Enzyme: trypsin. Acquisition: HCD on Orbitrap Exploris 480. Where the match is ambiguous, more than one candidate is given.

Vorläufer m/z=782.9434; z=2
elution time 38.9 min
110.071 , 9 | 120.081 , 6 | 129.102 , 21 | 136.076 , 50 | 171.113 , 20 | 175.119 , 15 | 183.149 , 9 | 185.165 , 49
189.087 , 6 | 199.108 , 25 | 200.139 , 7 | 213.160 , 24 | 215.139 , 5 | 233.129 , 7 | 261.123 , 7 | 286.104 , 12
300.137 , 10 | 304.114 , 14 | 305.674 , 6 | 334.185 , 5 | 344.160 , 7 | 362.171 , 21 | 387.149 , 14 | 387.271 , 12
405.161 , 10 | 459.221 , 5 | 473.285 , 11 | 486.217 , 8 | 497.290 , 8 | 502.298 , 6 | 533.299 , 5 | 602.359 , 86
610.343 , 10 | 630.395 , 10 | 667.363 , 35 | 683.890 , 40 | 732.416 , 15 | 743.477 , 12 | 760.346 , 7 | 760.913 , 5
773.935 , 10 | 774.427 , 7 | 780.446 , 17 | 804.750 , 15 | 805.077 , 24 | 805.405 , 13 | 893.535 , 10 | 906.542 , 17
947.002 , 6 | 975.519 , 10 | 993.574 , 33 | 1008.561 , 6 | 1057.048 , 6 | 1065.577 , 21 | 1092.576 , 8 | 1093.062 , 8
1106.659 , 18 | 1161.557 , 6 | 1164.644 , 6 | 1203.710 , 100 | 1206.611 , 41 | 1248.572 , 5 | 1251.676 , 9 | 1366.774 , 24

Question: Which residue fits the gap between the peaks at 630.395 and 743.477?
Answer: The separation is 113.082, consistent with leucine or isoleucine (L/I) at residue mass 113.084.

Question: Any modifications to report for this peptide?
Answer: No modifications to list.

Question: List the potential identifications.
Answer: TPYPLSYLKDVIR
Conf.: confident, 99%

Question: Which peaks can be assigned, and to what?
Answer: y(1) (175.119) | y(3) (387.271) | y(4) (502.298) | y(5) (630.395) | y(6) (743.477) | y(7) (906.542) | y(8) (993.574) | y(8)++ (497.290) | y(9) (1106.659) | y(10) (1203.710) | y(10)++ (602.359) | y(11) (1366.774) | y(11)++ (683.890) | y(12)++ (732.416) | b(2) (199.108) | b(3) (362.171) | b(4) (459.221) | b(3)-H2O (344.160) | a(2) (171.113) | precursor-H2O++ (773.935) | precursor-NH3++ (774.427) | internal PY-CO (233.129) | internal PY (261.123) | immonium Y (136.076)
Likely interfering peptide: VLTSDTVPMAYGPKVDCVSVGDLLGHAVQR, charge 4, m/z 782.65; its peaks: b(2) (213.160) | y(4) (473.285) | y(5) (610.343) | y(6) (667.363) | y(7) (780.446) | y(8) (893.535) | y(9) (1008.561) | y(10) (1065.577) | y(11) (1164.644) | y(12) (1251.676)